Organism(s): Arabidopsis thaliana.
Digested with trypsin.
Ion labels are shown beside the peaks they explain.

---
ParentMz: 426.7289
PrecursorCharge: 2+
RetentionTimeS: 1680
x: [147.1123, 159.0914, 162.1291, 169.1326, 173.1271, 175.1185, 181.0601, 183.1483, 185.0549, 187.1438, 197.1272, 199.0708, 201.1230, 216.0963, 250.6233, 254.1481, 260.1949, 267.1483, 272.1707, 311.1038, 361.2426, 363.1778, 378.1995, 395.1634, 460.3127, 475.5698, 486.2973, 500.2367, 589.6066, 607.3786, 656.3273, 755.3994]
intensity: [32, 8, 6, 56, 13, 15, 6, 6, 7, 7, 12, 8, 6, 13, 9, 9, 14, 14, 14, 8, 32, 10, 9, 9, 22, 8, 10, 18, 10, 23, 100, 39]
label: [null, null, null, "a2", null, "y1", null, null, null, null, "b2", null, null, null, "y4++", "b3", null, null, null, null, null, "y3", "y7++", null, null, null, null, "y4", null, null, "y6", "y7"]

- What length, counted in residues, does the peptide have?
  A total of 8 residues.

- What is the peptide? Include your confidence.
  1. PVGVHMGR [99%]